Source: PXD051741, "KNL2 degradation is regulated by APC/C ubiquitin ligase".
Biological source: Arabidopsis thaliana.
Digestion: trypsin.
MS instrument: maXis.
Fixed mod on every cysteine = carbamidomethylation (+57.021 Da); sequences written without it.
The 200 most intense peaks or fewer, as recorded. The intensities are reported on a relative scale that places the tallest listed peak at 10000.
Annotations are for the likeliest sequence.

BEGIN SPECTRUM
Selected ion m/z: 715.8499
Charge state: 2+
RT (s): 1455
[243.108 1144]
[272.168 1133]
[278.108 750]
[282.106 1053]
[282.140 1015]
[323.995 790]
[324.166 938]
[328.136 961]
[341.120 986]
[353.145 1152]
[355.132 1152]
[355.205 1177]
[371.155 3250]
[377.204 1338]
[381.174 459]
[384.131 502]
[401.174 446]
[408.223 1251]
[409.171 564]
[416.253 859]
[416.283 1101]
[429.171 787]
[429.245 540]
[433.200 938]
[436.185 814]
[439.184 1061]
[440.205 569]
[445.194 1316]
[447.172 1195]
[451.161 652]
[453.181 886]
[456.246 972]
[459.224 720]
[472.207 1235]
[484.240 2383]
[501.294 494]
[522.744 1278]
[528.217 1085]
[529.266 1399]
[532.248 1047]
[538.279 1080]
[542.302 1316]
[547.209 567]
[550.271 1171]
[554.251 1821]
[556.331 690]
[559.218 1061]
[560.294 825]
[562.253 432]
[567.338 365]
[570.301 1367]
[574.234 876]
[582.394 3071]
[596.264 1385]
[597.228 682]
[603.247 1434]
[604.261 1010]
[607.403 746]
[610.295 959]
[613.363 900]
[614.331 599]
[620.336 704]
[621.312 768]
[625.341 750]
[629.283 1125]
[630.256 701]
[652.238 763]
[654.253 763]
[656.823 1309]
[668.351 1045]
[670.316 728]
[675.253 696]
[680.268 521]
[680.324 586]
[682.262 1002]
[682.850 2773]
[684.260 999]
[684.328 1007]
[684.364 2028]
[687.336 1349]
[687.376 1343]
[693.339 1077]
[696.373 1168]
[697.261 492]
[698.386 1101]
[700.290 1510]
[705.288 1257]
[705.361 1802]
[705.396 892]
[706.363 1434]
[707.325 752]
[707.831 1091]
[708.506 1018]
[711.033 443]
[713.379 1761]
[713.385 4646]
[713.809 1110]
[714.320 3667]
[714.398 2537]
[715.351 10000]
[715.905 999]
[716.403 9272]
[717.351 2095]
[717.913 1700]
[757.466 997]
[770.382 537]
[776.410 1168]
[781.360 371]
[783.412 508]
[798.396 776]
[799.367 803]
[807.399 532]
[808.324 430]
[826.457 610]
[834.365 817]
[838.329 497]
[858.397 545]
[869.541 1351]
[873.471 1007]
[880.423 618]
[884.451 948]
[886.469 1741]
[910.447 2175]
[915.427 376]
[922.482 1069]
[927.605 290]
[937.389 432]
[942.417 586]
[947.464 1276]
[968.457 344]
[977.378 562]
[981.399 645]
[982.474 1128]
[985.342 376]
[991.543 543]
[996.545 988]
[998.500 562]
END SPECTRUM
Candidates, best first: unassigned